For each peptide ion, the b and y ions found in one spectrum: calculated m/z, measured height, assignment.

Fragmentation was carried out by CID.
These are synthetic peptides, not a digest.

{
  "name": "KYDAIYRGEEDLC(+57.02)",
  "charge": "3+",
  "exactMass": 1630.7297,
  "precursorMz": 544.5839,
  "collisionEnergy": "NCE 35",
  "MZ": [179.048,204.100,292.133,292.166,296.160,377.692,407.159,407.193,455.743,478.230,484.253,536.202,548.775,577.761,591.314,613.280,613.296,670.793,670.810,722.266,727.352,752.325,754.377,878.367,910.478,967.500,1041.431,1225.552,1225.585],
  "relInt": [8,1,1,1,1,1,1,1,2,1,1,1,1,1,1,2,2,9,9,1,100,1,1,1,1,1,1,1,1],
  "label": ["y1","b3++","y2","b2","b5++","b6++","y3","b3","b7++","b4","b8++","y4","b9++","y9++","b5","y10++","b10++","y11++","b11++","y6","b12++","y12++","b6","y7","b7","b8","y8","y10","b10"]
}

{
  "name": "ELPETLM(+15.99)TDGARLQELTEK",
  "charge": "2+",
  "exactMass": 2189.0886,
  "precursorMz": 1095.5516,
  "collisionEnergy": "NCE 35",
  "MZ": [377.203,490.287,544.309,570.277,619.330,683.361,722.361,747.388,754.375,786.390,810.917,830.396,860.472,861.441,907.454,925.962,931.444,957.977,974.488,1016.573,1022.499,1031.030,1046.471,1087.611,1103.493,1144.632,1174.530,1259.659,1330.631,1360.707,1443.715,1507.742,1571.773,1620.826,1700.816,1721.874,1813.900,1850.916,1914.948,1947.969],
  "relInt": [4,13,2,3,9,5,5,8,3,6,2,7,7,16,3,1,5,15,82,22,14,19,30,12,2,100,3,8,8,13,5,11,3,2,6,1,6,3,5,1],
  "label": ["y3","y4","y9++","b5","y5","b6","b13++","y6","y13++","b14++","y14++","b7","y7","y15++","b16++","y16++","b8","b17++","y17++","y8","b18++","y18++","b9","y9","b10","y10","b11","y11","b12","y12","b13","y13","b14","y14","b15","y15","b16","y16","b17","y17"]
}

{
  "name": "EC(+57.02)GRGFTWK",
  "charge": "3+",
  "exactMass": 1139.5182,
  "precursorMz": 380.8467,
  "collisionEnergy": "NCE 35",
  "MZ": [147.113,217.624,252.105,290.081,291.158,319.668,333.192,347.102,354.150,397.719,426.230,434.240,503.203,506.245,560.225,581.308,638.330,808.341],
  "relInt": [6,9,1,3,10,8,10,1,3,27,98,100,1,7,1,9,22,1],
  "label": ["y1","y3++","b4++","b2","y4++","y5++","y2","b3","b6++","y6++","y7++","y3","b4","y8++","b5","y4","y5","b7"]
}

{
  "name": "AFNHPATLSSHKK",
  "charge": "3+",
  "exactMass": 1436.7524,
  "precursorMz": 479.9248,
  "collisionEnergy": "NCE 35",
  "MZ": [147.113,219.113,250.153,275.208,293.669,319.656,333.156,350.211,370.180,400.735,412.267,426.722,436.253,470.215,470.238,484.780,499.299,513.754,553.309,567.267,582.283,586.331,610.331,638.305,646.331,683.865,699.415,739.352,800.462,852.436,871.500,939.468,968.552,1026.500,1105.611,1163.559],
  "relInt": [4,16,2,4,9,1,3,7,3,8,13,5,3,21,21,6,11,1,34,1,7,38,100,6,46,21,6,14,3,4,1,1,11,1,1,1],
  "label": ["y1","b2","y4++","y2","y5++","b6++","b3","y6++","b7++","y7++","y3","b8++","y8++","b4","b9++","y9++","y4","b10++","y10++","b5","b11++","y5","y11++","b6","b12++","y12++","y6","b7","y7","b8","y8","b9","y9","b10","y10","b11"]
}

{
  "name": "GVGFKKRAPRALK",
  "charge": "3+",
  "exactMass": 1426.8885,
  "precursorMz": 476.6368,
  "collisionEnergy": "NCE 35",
  "MZ": [147.113,157.097,214.119,260.197,309.192,328.216,331.234,361.187,387.243,406.267,422.761,487.335,489.282,534.362,549.338,584.388,584.857,607.896,617.377,636.407,641.399,655.425,685.941,773.478,811.526,844.515,939.621,941.568],
  "relInt": [1,3,1,1,1,1,1,1,2,4,6,1,1,14,1,2,2,6,1,100,11,2,1,1,1,1,1,1],
  "label": ["y1","b2","b3","y2","b6++","y6++","y3","b4","b7++","y7++","b8++","y4","b5","y9++","b10++","y5","b11++","y10++","b6","y11++","b12++","y6","y12++","b7","y7","b8","y8","b9"]
}

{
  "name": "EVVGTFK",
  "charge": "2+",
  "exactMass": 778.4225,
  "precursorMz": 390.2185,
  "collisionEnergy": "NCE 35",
  "MZ": [147.113,229.118,276.163,294.181,325.697,328.187,385.208,395.229,452.250,486.256,551.319,633.324,650.387],
  "relInt": [1,3,25,19,1,1,1,2,100,1,29,1,1],
  "label": ["y1","b2","y5++","y2","y6++","b3","b4","y3","y4","b5","y5","b6","y6"]
}

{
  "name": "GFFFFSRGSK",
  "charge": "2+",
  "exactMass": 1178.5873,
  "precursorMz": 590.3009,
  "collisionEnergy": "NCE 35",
  "MZ": [205.097,234.145,291.166,341.188,352.166,414.722,445.221,447.267,473.732,488.256,499.234,517.248,534.299,561.790,646.302,681.368,733.334,828.436,889.436,946.457,975.505,1033.489],
  "relInt": [10,1,6,1,38,21,1,6,1,100,7,4,43,15,4,85,1,74,9,4,24,18],
  "label": ["b2","y2","y3","y6++","b3","y7++","b7++","y4","b8++","y8++","b4","b9++","y5","y9++","b5","y6","b6","y7","b7","b8","y8","b9"]
}

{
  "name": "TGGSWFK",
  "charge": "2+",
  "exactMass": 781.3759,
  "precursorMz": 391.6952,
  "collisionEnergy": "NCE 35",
  "MZ": [147.113,159.076,216.098,284.150,294.181,303.130,312.661,341.171,480.261,489.209,567.293,624.314,636.278,681.336],
  "relInt": [6,26,3,1,7,3,2,3,9,3,11,100,4,47],
  "label": ["y1","b2","b3","y4++","y2","b4","y5++","y6++","y3","b5","y4","y5","b6","y6"]
}